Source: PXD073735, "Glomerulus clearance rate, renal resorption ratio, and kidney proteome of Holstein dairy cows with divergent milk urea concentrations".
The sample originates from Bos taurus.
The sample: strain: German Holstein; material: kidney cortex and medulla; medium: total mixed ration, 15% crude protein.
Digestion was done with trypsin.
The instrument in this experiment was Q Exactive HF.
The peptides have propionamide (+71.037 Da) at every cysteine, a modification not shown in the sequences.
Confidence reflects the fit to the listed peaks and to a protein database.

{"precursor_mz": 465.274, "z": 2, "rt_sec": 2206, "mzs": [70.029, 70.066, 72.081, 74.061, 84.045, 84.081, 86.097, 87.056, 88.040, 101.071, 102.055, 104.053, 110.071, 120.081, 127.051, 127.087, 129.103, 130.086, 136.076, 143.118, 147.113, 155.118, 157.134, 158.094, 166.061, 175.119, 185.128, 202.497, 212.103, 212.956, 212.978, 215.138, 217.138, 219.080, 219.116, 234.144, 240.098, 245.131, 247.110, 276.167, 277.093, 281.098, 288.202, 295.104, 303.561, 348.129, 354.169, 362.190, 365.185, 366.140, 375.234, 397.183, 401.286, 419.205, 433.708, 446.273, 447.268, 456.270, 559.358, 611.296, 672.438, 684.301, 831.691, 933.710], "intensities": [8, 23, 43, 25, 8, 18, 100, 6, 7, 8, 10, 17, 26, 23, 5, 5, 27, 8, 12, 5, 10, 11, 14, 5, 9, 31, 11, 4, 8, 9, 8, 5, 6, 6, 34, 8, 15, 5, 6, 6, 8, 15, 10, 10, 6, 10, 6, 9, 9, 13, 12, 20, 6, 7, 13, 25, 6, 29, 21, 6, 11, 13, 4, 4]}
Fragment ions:
m/z 175.119: y1
m/z 276.167: y2
m/z 375.234: y3
m/z 446.273: y4
m/z 559.358: y5
m/z 672.438: y6
m/z 158.094: y1-NH3
m/z 240.098: b2-H2O
m/z 354.169: b3-NH3
m/z 101.071: a1
m/z 456.270: precursor-H2O^2
m/z 72.081: imm V
m/z 74.061: imm T
m/z 84.045: imm E-H2O
m/z 86.097: imm L/I
m/z 102.055: imm E
Proposed sequence: QEILAVTR, probability 99%
Elemental formula: C40H72N12O13 | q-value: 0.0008 | Source protein: Exocyst complex component 3 like 2 (EXOC3L2, E1B7F2) | Organism: Bos taurus | Neutral mass: 928.533 Da | Order not fixed by the main ion series: Q1-E2